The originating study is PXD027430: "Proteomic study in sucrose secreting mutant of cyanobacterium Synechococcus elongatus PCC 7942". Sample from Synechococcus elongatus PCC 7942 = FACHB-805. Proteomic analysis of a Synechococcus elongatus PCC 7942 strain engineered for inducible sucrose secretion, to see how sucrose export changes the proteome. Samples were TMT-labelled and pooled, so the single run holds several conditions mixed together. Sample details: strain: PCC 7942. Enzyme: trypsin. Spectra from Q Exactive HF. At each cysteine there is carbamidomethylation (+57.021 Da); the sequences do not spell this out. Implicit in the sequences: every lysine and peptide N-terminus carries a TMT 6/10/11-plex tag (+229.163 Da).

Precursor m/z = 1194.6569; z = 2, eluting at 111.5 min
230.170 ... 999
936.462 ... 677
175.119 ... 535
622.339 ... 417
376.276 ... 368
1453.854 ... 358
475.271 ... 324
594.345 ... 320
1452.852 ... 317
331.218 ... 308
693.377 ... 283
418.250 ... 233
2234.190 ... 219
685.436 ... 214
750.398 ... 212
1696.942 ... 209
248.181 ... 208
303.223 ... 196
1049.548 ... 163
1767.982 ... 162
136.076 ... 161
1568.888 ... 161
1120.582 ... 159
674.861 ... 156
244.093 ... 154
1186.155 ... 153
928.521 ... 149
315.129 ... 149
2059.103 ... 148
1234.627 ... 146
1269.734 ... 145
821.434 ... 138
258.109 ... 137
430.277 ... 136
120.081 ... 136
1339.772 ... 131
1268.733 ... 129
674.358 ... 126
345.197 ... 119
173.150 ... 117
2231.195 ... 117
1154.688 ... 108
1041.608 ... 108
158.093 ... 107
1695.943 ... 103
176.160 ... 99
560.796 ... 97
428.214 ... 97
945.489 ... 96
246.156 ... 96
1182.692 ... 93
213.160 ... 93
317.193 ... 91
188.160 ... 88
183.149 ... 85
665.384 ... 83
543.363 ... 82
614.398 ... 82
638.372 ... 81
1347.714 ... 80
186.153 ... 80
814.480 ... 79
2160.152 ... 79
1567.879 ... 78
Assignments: 120.081 is imm. F; 158.093 is y1-NH3; 175.119 is y1; 230.170 is whole tag; 244.093 is NE internal; 246.156 is y2; 303.223 is a1; 315.129 is NEA internal; 317.193 is y3; 331.218 is b1; 418.250 is b2; 428.214 is INEA internal; 430.277 is y4; 475.271 is b3; 543.363 is y5; 594.345 is a4; 614.398 is y6; 622.339 is b4; 665.384 is a5; 685.436 is y7; 693.377 is b5; 750.398 is b6; 814.480 is y8; 821.434 is b7; 928.521 is y9; 936.462 is b8; 1041.608 is y10; 1049.548 is b9; 1120.582 is b10; 1154.688 is y11; 1186.155 is parent-NH3 2+; 1234.627 is b11; 1268.733 is y12; 1269.734 is y12 13C; 1339.772 is y13; 1347.714 is b12; 1452.852 is y14; 1453.854 is y14 13C; 1567.879 is y15; 1695.943 is y17; 1696.942 is y17 13C
Peptide matches:
1. TSGFAGADLANLINEAALLAAR	99%
Mass error: -0.8 ppm; Matched intensity: 74%; Bond coverage: 21 of 21; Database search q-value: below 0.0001; Measured neutral mass: 2387.299 Da; Residues the ladder does not order: none